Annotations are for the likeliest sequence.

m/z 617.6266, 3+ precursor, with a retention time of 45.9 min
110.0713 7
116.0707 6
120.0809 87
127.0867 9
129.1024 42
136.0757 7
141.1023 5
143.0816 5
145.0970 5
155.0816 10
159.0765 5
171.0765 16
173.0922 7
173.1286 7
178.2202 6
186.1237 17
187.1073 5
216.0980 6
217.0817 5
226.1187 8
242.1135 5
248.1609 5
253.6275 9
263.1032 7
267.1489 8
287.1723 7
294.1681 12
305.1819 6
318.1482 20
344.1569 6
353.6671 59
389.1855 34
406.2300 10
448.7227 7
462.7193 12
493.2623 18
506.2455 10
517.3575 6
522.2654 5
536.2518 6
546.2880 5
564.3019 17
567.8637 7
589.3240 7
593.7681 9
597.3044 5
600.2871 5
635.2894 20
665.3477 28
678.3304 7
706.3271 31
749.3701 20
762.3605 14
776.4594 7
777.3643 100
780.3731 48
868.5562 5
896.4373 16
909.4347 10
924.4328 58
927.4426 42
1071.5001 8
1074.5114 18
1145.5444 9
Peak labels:
110.07  Imm-H
116.07  y2-NH3^2
120.08  Imm-F
143.08  internal AA
145.10  internal TA-CO
155.08  internal TA-H2O
159.08  internal AS
173.09  internal TA
186.12  internal GK
187.11  b3-H2O^2
217.08  internal DT
248.16  y2
253.63  b4^2
263.10  internal FD
287.17  y3-H2O
294.17  b2
305.18  y3
318.15  b5^2
353.67  b6^2
389.19  b7^2
406.23  y4
462.72  b8^2
493.26  y5
506.25  b4
536.25  b9^2
546.29  y6-H2O
564.30  y6
593.77  b10^2
600.29  y12-NH3^2
635.29  b5
665.35  y7
678.33  a6
706.33  b6
749.37  a7
762.36  y8-H2O
777.36  b7
780.37  y8
896.44  a8
909.43  y9-H2O
924.43  b8
927.44  y9
1071.50  b9
1074.51  y10
1145.54  y11
Peptide candidates:
- RHPDEAAFFDTASTGKT - 0.99
Modified residues: none
Theoretical neutral mass: 1849.8595 Da
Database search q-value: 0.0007
From protein: Fibrinogen alpha chain (FGA, P02671)
Protein positions: 512-528
Neutral mass: 1849.858 Da

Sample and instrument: Species: Homo sapiens. The sample: extract: HLA-I bound peptides (immunoprecipitation). These are peptides measured without any protease digest. Mass spectrometer: Orbitrap Fusion Lumos. Fragmentation method: HCD.